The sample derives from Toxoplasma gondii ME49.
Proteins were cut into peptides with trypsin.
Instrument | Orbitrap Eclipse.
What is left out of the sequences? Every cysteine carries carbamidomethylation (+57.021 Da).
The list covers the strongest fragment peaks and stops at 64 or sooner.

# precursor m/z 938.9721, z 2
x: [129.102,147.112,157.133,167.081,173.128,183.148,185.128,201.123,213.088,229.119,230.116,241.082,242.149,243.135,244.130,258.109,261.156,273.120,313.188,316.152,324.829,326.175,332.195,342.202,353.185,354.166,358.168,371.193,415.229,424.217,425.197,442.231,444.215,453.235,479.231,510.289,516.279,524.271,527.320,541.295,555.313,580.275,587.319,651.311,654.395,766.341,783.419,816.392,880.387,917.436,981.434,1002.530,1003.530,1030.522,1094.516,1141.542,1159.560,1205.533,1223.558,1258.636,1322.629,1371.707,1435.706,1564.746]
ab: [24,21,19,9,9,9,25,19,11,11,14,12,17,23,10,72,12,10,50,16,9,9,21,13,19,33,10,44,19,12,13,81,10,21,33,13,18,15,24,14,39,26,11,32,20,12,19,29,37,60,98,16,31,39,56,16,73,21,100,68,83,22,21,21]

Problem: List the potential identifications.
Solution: ALQELVEITNDATM(+15.99)ANK
Estimated probability: 0.99

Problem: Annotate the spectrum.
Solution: y1-H2O = 129.102, y1 = 147.112, a2 = 157.133, b2 = 185.128, int. VE-CO = 201.123, int. VE = 229.119, int. LQ = 242.149, int. EL = 243.135, y2-NH3 = 244.130, int. QE = 258.109, y2 = 261.156, b3 = 313.188, y3 = 332.195, int. ELV = 342.202, int. LQE = 371.193, y4-CH4SO = 415.229, b4-H2O = 424.217, b4-NH3 = 425.197, b4 = 442.231, y4 = 479.231, y5-CH4SO = 516.279, a5 = 527.320, b5 = 555.313, y5 = 580.275, y6-CH4SO = 587.319, y6 = 651.311, y7 = 766.341, b7 = 783.419, y8 = 880.387, y9-CH4SO = 917.436, y9 = 981.434, y10-CH4SO = 1030.522, y10 = 1094.516, y11-CH4SO = 1159.560, y11-H2O = 1205.533, y11 = 1223.558, y12-CH4SO = 1258.636, y12 = 1322.629, y13-CH4SO = 1371.707, y13 = 1435.706, y14 = 1564.746

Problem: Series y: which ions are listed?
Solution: y1, y2, y3, y4, y5, y6, y7, y8, y9, y10, y11, y12, y13 and y14.

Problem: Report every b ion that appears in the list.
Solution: b2, b3, b4, b5 and b7.

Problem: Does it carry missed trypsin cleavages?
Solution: None.